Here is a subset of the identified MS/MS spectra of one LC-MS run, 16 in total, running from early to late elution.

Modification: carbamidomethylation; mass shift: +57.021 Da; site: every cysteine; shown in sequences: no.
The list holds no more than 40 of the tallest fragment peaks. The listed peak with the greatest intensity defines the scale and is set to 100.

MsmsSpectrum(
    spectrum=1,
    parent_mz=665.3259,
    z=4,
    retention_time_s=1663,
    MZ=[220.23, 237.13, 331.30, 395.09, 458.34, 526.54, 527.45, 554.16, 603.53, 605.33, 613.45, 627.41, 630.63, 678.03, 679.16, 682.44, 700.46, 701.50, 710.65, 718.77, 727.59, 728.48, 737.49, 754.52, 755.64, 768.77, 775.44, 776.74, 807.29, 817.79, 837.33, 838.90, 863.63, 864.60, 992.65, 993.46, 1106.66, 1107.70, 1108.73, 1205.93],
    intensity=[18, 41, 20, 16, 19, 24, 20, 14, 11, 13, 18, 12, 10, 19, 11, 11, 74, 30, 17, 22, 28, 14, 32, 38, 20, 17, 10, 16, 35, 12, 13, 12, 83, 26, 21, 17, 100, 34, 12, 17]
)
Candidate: QRQNQVKDNENVVNEYSSHLEK (fairly high)
Molecular formula: C110H176N36O41 | Theoretical neutral mass: 2657.2794 Da | Matched intensity: 60% | Observed mass: 2657.274 Da
Fragment annotation: 1106.66 (y9) | 863.63 (y7) | 700.46 (y6) | 754.52 (b6) | 1107.70 (y9 13C) | 737.49 (b6-NH3) | 701.50 (y6 13C) | 727.59 (b12++) | 526.54 (y4) | 718.77 (b12-H2O++) | 992.65 (y8) | 755.64 (b6 13C) | 678.03 (b11++) | 613.45 (y5) | 993.46 (y8 13C) | 554.16 (y9++) | 603.53 (y10++)

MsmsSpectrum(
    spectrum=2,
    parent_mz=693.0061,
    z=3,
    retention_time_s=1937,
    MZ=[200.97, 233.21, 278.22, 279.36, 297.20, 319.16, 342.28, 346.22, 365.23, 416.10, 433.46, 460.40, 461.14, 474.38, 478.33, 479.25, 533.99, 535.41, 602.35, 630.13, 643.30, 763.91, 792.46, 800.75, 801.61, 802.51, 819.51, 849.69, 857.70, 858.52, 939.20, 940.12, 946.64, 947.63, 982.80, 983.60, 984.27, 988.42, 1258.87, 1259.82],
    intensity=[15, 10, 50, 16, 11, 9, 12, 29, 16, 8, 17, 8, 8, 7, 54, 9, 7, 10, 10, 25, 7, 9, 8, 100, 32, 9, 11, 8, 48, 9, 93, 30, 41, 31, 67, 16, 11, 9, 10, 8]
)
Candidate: ISYNPDEPSKPSNIESATK (high)
Molecular formula: C89H141N23O34 | Theoretical neutral mass: 2076.0011 Da | Matched intensity: 60% | Observed mass: 2075.996 Da
Fragment annotation: 800.75 (y15++) | 939.20 (y17++) | 982.80 (y18++) | 478.33 (b4) | 857.70 (y16++) | 946.64 (y9) | 947.63 (y9 13C) | 630.13 (y12++) | 819.51 (b7) | 1258.87 (y12) | 535.41 (y5) | 479.25 (b4 13C) | 460.40 (b4-H2O) | 849.69 (y8) | 1259.82 (y12 13C) | 533.99 (y15+++)

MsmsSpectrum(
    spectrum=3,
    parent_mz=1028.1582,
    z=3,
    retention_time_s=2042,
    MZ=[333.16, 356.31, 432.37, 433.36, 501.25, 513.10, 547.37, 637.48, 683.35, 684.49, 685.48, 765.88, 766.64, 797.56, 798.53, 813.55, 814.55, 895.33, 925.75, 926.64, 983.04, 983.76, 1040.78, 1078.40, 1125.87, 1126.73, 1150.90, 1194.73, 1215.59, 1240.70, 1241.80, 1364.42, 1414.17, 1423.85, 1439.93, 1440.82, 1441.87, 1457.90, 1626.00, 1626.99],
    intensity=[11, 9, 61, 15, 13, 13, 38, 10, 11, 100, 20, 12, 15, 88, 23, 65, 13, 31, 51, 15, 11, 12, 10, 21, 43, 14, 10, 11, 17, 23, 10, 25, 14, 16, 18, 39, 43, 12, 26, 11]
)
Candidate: QKVGQLEEQCQEPCQDTVKIHDVTGR (high)
Molecular formula: C126H208N40O46S2 | Theoretical neutral mass: 3081.4608 Da | Matched intensity: 82% | Observed mass: 3081.453 Da
Fragment annotation: 684.49 (y6) | 797.56 (y7) | 813.55 (y14++) | 432.37 (y4) | 925.75 (y8) | 1125.87 (y10) | 1441.87 (b12-NH3 13C) | 1440.82 (b12-NH3) | 547.37 (y5) | 1626.00 (y14) | 1364.42 (y23++) | 798.53 (y7 13C) | 1240.70 (y11) | 685.48 (y6 13C) | 1439.93 (b12-H2O) | 766.64 (b7-NH3) | 926.64 (y8 13C) | 433.36 (y4 13C) | 1126.73 (y10 13C) | 513.10 (y9++) | 1457.90 (b12) | 1626.99 (y14 13C) | 333.16 (y3) | 637.48 (b6-NH3) | 1241.80 (y11 13C) | 1040.78 (b9) | 1150.90 (y19++) | 356.31 (b3)

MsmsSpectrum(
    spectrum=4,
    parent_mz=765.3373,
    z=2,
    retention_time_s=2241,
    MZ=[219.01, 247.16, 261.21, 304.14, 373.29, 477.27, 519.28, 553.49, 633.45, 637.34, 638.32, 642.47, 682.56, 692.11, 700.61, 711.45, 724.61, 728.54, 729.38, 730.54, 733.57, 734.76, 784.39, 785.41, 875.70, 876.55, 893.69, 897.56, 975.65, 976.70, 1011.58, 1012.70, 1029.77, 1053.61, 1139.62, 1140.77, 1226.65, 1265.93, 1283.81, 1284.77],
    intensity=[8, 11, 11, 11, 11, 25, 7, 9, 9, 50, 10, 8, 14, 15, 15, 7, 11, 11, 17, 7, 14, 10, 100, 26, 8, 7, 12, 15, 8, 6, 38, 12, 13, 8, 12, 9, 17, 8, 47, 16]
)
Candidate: M(+15.99)VGSQNIFCSENK (high)
Molecular formula: C62H100N18O23S2 | Theoretical neutral mass: 1528.6650 Da | Matched intensity: 77% | Observed mass: 1528.660 Da
Fragment annotation: 784.39 (y6) | 637.34 (y5) | 1283.81 (y11) | 1011.58 (y8) | 785.41 (y6 13C) | 477.27 (y4) | 729.38 (b7-NH3) | 1226.65 (y10) | 1284.77 (y11 13C) | 897.56 (y7) | 692.11 (y12++) | 1139.62 (y9) | 1012.70 (y8 13C) | 304.14 (b3) | 373.29 (b4-H2O or y3-NH3) | 247.16 (b2) | 261.21 (y2) | 638.32 (y5 13C) | 1140.77 (y9 13C) | 633.45 (b6 or y11-H2O++) | 642.47 (y11++) | 1053.61 (b9) | 219.01 (a2) | 519.28 (b5) | 730.54 (b7-NH3 13C)

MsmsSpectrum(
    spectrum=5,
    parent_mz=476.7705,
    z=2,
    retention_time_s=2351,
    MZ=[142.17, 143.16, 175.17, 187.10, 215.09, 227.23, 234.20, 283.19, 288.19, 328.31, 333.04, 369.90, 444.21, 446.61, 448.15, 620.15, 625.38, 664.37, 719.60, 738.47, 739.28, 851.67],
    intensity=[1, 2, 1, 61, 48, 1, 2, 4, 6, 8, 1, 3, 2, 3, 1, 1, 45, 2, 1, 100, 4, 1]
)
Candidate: TLIYEVSK (high)
Molecular formula: C44H73N9O14 | Theoretical neutral mass: 951.5277 Da | Matched intensity: 91% | Observed mass: 951.526 Da
Fragment annotation: 738.47 (y6) | 187.10 (a2) | 215.09 (b2) | 625.38 (y5) | 328.31 (b3) | 739.28 (y6 13C) | 369.90 (y6++) | 444.21 (y4-H2O) | 234.20 (y2)

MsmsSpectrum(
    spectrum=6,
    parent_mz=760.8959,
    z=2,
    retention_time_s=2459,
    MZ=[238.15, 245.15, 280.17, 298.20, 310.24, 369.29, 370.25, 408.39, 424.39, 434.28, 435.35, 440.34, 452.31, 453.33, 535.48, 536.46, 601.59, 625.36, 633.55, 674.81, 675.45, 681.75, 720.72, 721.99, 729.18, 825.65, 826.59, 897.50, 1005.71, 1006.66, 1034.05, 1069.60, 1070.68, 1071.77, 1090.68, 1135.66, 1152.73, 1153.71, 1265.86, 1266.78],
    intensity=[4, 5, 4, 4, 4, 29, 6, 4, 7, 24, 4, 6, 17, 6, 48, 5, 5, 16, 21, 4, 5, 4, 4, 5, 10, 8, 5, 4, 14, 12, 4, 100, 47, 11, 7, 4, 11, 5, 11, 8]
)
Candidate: GPTPVPM(+15.99)SLGQAPPR (fairly high)
Molecular formula: C66H109N19O20S | Theoretical neutral mass: 1519.7817 Da | Matched intensity: 77% | Observed mass: 1519.777 Da
Fragment annotation: 1069.60 (y10) | 535.48 (y10++) | 1070.68 (y10 13C) | 369.29 (y3) | 434.28 (b5-H2O) | 633.55 (y12++) | 452.31 (b5) | 625.36 (y6) | 1265.86 (y12) | 1152.73 (b12) | 1266.78 (y12 13C) | 825.65 (y8) | 424.39 (a5) | 440.34 (y4) | 453.33 (b5 13C) | 370.25 (y3 13C) | 1153.71 (b12 13C) | 826.59 (y8 13C) | 435.35 (b5-H2O 13C) | 238.15 (b3-H2O) | 1135.66 (b12-NH3)

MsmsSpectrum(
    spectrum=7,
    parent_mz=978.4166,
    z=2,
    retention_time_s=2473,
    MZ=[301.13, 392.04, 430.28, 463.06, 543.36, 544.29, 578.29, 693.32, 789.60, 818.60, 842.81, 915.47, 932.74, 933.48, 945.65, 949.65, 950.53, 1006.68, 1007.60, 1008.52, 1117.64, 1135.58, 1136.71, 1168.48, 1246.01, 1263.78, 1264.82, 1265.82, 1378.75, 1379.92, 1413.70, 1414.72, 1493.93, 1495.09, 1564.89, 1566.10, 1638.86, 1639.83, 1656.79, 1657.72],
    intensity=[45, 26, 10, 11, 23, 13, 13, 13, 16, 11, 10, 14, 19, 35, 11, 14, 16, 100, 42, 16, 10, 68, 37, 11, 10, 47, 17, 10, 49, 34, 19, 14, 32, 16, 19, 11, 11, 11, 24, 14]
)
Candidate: CCAADDKEGCFVLEGPK (high)
Molecular formula: C80H126N22O29S3 | Theoretical neutral mass: 1954.8223 Da | Matched intensity: 78% | Observed mass: 1954.819 Da
Fragment annotation: 1006.68 (y9) | 1135.58 (y10) | 1378.75 (y12) | 1263.78 (y11) | 301.13 (y3) | 1136.71 (y10 13C) | 933.48 (b8-NH3) | 1379.92 (y12 13C) | 1493.93 (y13) | 392.04 (b3) | 543.36 (y5) | 1564.89 (y14) | 1413.70 (b12) | 1264.82 (y11 13C) | 950.53 (b8) | 1495.09 (y13 13C) | 789.60 (y7) | 949.65 (y8) | 1414.72 (b12 13C) | 578.29 (b5) | 693.32 (b6) | 1638.86 (b14-NH3) | 1639.83 (b14-NH3 13C) | 818.60 (y15++) | 463.06 (b4) | 1117.64 (y10-H2O) | 430.28 (y4)

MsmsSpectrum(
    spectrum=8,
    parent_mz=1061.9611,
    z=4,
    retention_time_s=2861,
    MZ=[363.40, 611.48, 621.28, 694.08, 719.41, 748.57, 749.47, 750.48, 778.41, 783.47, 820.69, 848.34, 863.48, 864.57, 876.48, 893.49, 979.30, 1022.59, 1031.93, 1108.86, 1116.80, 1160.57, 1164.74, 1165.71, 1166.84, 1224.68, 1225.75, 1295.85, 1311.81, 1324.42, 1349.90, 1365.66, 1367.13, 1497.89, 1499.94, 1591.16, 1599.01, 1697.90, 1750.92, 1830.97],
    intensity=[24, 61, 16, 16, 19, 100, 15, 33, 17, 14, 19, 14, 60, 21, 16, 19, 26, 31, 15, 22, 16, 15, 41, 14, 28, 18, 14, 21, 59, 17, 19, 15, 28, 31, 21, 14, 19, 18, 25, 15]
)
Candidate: TVTNAEGHTETTKEVVKSEDGSDCGDADFDWDHTFSTR (fairly high)
Molecular formula: C176H262N50O71S | Theoretical neutral mass: 4243.8149 Da | Matched intensity: 56% | Observed mass: 4243.815 Da
Fragment annotation: 748.57 (y6) | 611.48 (y5) | 863.48 (y7) | 1311.81 (y10) | 1164.74 (y9) | 750.48 (b14++) | 1497.89 (y12) | 1166.84 (b32+++ or y20++) | 363.40 (y3) | 1499.94 (b14) | 864.57 (y7 13C) | 1599.01 (b15 or b30++) | 1224.68 (b12-H2O) | 1697.90 (b16) | 749.47 (y6 13C) | 1165.71 (y9 13C)

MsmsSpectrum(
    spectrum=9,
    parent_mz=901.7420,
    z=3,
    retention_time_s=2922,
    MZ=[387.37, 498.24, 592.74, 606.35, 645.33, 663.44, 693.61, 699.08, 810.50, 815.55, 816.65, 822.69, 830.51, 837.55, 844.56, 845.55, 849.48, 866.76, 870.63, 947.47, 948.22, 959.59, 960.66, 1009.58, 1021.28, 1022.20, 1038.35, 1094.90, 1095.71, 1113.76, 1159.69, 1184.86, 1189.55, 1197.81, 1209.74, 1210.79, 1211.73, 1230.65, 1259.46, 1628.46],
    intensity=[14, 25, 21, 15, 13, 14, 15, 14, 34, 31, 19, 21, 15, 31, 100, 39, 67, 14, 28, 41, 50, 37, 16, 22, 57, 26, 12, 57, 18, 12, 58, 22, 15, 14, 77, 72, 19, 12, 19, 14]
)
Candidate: GEVTEM(+15.99)FSYEESNPKDPAAVTETR (high)
Molecular formula: C114H175N29O45S | Theoretical neutral mass: 2702.2018 Da | Matched intensity: 51% | Observed mass: 2702.204 Da
Fragment annotation: 844.56 (y8) | 1209.74 (y21++) | 1094.90 (y19++) | 1021.28 (y18++) | 947.47 (y17++) | 845.55 (y8 13C) | 959.59 (y9) | 810.50 (b7) | 498.24 (b5-H2O) | 1184.86 (y11) | 822.69 (y15++) | 1259.46 (y22++) | 960.66 (y9 13C) | 1189.55 (b10) | 693.61 (y13++) | 387.37 (b4) | 663.44 (b6) | 645.33 (b6-H2O)

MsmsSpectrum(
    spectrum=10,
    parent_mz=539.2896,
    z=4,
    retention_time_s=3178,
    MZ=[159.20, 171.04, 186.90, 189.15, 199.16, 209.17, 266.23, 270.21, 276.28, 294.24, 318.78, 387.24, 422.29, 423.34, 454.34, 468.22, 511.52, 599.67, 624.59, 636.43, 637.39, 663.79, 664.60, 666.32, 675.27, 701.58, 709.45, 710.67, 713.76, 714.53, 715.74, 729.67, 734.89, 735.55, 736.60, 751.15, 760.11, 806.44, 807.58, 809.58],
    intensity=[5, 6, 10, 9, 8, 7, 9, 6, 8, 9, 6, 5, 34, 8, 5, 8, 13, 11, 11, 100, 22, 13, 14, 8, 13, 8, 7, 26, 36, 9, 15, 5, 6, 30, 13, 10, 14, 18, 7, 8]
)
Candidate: AHLGKPAPEFQATAVVDGAFK (fairly high)
Molecular formula: C99H152N26O28 | Theoretical neutral mass: 2153.1269 Da | Matched intensity: 64% | Observed mass: 2153.129 Da
Fragment annotation: 636.43 (y6) | 422.29 (y4) | 735.55 (y7) | 710.67 (b14++) | 637.39 (y6 13C) | 806.44 (y8) | 760.11 (b15++) | 736.60 (y7 13C) | 675.27 (b13++ or b7) | 624.59 (b12++) | 751.15 (b15-H2O++) | 294.24 (y2) | 423.34 (y4 13C) | 701.58 (b14-H2O++) | 276.28 (y2-H2O) | 809.58 (b16++) | 807.58 (y8 13C) | 209.17 (b2) | 318.78 (y6++) | 454.34 (y9++)

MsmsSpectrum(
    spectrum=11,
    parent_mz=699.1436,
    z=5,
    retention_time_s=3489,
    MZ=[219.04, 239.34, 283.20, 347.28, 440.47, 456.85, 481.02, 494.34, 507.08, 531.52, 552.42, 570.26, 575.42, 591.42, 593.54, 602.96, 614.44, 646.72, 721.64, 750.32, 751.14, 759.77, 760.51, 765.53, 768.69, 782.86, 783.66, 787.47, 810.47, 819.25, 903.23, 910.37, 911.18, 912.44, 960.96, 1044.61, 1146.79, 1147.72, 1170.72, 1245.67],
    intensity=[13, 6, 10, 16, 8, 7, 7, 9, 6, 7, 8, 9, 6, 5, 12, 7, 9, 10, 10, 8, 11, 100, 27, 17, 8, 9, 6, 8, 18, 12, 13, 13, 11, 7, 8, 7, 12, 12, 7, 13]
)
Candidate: AFQFVETHGEVCPANWTPESPTIKPHPTASR (fairly high)
Molecular formula: C156H231N43O47S | Theoretical neutral mass: 3490.6728 Da | Matched intensity: 47% | Observed mass: 3490.682 Da
Fragment annotation: 759.77 (y14++) | 765.53 (y7) | 347.28 (b3) | 903.23 (y16++) | 1245.67 (b11) | 593.54 (b5) | 646.72 (y12++) | 782.86 (y21+++) | 494.34 (b4) | 787.47 (b14++) | 531.52 (y5) | 481.02 (b8++) | 602.96 (y11++) | 575.42 (b5-H2O)

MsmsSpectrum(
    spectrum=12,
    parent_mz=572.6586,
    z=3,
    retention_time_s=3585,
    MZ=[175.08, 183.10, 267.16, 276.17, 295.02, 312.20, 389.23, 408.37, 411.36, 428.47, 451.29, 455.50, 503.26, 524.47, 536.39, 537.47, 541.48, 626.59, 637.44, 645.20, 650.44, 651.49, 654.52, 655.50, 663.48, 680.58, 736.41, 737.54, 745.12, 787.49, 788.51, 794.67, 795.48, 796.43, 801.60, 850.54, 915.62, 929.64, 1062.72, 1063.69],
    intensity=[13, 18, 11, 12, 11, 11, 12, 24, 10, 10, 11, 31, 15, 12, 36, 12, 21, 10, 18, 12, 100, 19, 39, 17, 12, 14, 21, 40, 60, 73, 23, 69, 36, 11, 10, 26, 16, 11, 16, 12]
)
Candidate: KVEALIFQHNFLTR (high)
Molecular formula: C80H126N22O20 | Theoretical neutral mass: 1714.9519 Da | Matched intensity: 69% | Observed mass: 1714.954 Da
Fragment annotation: 650.44 (y5) | 787.49 (y6) | 794.67 (y13++) | 745.12 (y12++) | 654.52 (b6) | 536.39 (y4) | 788.51 (y6 13C) | 541.48 (b5) | 651.49 (y5 13C) | 637.44 (b6-NH3) | 655.50 (b6 13C) | 1062.72 (y8) | 915.62 (y7) | 680.58 (y11++) | 175.08 (y1) | 276.17 (y2) | 645.20 (y10++) | 389.23 (y3) | 537.47 (y4 13C) | 1063.69 (y8 13C) | 929.64 (b8) | 801.60 (b7) | 428.47 (b4) | 411.36 (b4-NH3) | 626.59 (a6)

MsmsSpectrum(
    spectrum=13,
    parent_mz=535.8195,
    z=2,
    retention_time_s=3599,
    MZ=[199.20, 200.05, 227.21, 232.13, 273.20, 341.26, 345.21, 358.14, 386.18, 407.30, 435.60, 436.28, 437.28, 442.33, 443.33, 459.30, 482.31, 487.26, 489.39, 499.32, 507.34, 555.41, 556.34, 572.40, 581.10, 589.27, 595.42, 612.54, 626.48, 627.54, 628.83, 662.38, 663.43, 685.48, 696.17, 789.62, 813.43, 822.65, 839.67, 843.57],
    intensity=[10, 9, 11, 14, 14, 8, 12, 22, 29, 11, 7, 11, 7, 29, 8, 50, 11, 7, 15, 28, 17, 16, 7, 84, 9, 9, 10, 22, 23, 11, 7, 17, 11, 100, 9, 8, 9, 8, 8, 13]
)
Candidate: GTNIILNLGR (high)
Molecular formula: C46H83N15O14 | Theoretical neutral mass: 1069.6244 Da | Matched intensity: 57% | Observed mass: 1069.624 Da
Fragment annotation: 685.48 (y6) | 572.40 (y5) | 459.30 (y4) | 386.18 (b4) | 499.32 (b5) | 612.54 (b6) | 507.34 (y9++) | 273.20 (b3) | 232.13 (y2) | 345.21 (y3) | 482.31 (b5-NH3) | 595.42 (b6-NH3) | 839.67 (b8) | 822.65 (b8-NH3)

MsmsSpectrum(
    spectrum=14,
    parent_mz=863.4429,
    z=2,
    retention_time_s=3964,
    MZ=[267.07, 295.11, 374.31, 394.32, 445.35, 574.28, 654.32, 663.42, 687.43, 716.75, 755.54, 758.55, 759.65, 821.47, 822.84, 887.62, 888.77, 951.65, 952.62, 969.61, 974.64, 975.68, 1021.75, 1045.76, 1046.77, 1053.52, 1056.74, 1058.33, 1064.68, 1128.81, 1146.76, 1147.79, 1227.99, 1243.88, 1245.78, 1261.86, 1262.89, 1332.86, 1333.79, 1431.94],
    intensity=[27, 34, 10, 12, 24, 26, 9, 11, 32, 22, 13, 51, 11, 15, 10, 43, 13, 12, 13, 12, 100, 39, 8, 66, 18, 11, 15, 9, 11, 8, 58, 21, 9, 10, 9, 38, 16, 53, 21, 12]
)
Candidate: FFVADTASEALEAAKR (high)
Molecular formula: C77H120N20O25 | Theoretical neutral mass: 1724.8733 Da | Matched intensity: 85% | Observed mass: 1724.871 Da
Fragment annotation: 974.64 (y9) | 1045.76 (y10) | 1146.76 (y11) | 1332.86 (y13) | 758.55 (y7) | 887.62 (y8) | 975.68 (y9 13C) | 1261.86 (y12) | 295.11 (b2) | 687.43 (y6) | 267.07 (a2) | 574.28 (y5 or y11++) | 445.35 (y4) | 716.75 (y14++) | 1333.79 (y13 13C) | 1147.79 (y11 13C) | 1046.77 (y10 13C) | 1262.89 (y12 13C) | 821.47 (b8-H2O) | 888.77 (y8 13C) | 1431.94 (y14) | 394.32 (b3) | 663.42 (b6-H2O) | 759.65 (y7 13C) | 374.31 (y3) | 1021.75 (b10-H2O) | 1128.81 (y11-H2O)

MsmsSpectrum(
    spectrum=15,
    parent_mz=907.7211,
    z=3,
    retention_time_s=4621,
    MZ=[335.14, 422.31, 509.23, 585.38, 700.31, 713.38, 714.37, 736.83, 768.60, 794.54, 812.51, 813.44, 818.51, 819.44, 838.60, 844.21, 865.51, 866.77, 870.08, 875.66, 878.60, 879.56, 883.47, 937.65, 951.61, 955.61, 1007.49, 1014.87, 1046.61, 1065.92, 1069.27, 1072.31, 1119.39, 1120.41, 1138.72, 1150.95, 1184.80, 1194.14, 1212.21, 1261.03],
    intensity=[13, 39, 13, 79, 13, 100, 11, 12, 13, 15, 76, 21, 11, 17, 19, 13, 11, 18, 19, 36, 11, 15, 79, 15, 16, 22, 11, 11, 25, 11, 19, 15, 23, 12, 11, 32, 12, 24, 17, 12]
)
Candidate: GNDDHWIIDTDYETYAVQYSCR (fairly high)
Molecular formula: C118H165N31O42S | Theoretical neutral mass: 2720.1449 Da | Matched intensity: 65% | From protein: Retinol binding protein 4 (RBP4, A0AC11BZV9) | Species: Ovis aries | Observed mass: 2720.141 Da
Fragment annotation: 713.38 (y5) | 585.38 (y4) | 883.47 (y7) | 812.51 (y6) | 422.31 (y3) | 1150.95 (b19++) | 1046.61 (y8) | 1194.14 (b20++) | 955.61 (b16++) | 813.44 (y6 13C) | 1069.27 (b18++) | 838.60 (b14++ or b7) | 819.44 (y13-H2O++) | 951.61 (b8) | 794.54 (y6-H2O) | 335.14 (y2) | 714.37 (y5 13C) | 865.51 (y7-H2O)

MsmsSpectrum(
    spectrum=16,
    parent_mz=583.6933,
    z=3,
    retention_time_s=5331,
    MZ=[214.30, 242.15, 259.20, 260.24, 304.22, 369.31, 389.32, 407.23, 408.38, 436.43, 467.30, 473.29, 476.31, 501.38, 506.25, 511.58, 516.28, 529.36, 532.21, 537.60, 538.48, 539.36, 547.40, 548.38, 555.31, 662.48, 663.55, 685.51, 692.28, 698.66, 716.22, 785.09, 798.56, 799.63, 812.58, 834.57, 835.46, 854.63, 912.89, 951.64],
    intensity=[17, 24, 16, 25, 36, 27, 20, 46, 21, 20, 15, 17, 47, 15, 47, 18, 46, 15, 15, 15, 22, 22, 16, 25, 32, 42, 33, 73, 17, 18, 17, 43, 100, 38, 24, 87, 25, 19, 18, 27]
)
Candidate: LLVFLVIPPAVAPGTNK (fairly high)
Molecular formula: C85H141N19O20 | Theoretical neutral mass: 1748.0600 Da | Matched intensity: 32% | Observed mass: 1748.058 Da
Fragment annotation: 798.56 (b7) | 685.51 (b6) | 476.31 (y10++) | 516.28 (y5) | 799.63 (b7 13C) | 951.64 (y10) | 854.63 (y9) | 473.29 (b4) | 467.30 (y10-H2O++)

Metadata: Origin (species): Ovis aries. The study examines how chronic oral bisphenol S exposure (0 or 50 µg/kg/day) affects the granulosa cell proteome of ewes on restricted or well-fed diets, in a 2x2 design with 4 pooled biological replicates per group. Granulosa cells lysed in SDS buffer; 50 µg protein run on SDS-PAGE, cut into 4 strips, in-gel reduced, alkylated, trypsin digested, C18 cleaned; nanoLC (C18, 90 min gradient) on LTQ Orbitrap Velos Pro, positive DDA top-20 CID. The sample: strain: Ile-de-France; material: granulosa cells from preovulatory follicles; fraction: gel band 3. The digesting enzyme was trypsin. Note that the instrument was LTQ Orbitrap Velos. Fragments were measured at unit resolution, so match them within 0.5 m/z.